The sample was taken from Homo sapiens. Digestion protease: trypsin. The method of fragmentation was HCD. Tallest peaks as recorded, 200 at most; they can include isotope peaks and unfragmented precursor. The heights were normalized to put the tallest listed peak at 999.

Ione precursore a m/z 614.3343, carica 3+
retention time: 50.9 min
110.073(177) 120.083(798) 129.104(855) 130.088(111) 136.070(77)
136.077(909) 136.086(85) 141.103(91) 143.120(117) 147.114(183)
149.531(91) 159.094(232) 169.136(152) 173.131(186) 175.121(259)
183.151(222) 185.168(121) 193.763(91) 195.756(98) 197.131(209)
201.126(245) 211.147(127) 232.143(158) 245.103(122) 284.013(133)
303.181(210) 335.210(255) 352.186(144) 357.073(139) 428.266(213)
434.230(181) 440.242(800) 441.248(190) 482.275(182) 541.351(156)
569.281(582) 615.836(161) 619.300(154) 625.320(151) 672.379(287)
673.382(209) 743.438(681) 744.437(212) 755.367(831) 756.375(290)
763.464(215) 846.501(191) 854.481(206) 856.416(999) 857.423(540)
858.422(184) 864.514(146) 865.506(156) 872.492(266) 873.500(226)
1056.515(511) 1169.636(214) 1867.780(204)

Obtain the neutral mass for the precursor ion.
(m/z − 1.00728) × 3 = 1839.981 Da.

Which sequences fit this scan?
1. KGQ[Deamidated]FPILSITWEHAGR (prob. 99%)

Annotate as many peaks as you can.
ion	m/z
immonium H	110.073
immonium F	120.083
immonium W	159.094
internal LS-CO	173.131
y1	175.121
internal PI-CO	183.151
internal LS	201.126
internal PI	211.147
y2	232.143
y3	303.181
y4	440.242
y4 isotope	441.248
y5	569.281
b6	672.379
b6 isotope	673.382
y6	755.367
y6 isotope	756.375
b8-H2O	854.481
y7	856.416
y7 isotope	857.423
y7 2nd isotope	858.422
b8	872.492
b8 isotope	873.500